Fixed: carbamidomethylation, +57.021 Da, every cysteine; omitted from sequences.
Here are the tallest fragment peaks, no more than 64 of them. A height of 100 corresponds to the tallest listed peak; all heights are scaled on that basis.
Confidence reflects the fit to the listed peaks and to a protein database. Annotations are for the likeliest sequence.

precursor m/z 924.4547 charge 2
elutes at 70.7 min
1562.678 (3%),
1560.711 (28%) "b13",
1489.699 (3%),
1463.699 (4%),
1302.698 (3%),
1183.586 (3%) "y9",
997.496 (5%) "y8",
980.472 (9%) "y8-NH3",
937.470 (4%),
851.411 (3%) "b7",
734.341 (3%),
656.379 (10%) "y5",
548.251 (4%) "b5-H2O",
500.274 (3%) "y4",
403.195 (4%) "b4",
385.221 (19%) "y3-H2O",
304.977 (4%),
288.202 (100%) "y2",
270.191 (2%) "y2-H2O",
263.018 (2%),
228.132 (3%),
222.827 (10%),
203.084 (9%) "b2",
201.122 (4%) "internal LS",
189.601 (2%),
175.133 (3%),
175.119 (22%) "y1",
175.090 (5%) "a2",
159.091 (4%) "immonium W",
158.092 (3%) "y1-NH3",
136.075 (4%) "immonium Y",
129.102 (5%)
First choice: AMLSYVWPEDRPDLR
Chance of being right: 0.99
Modified residues: none; Chemical formula: C83H126N22O24S; Calculated mass: 1846.9036 Da; Intensity explained: 83%; Bond coverage: 8 of 14; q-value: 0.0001; From protein: Iron-sulfur clusters transporter ABCB7, mitochondrial (Abcb7, Q61102); Protein positions: 123-137

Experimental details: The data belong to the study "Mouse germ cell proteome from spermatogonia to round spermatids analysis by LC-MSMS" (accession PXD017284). The sample was taken from Mus musculus. Recorded for this sample: material: male germ cells; fraction: fraction 3. Proteolysis was carried out with trypsin. The measurements used Q Exactive HF as the mass spectrometer and HCD for fragmentation.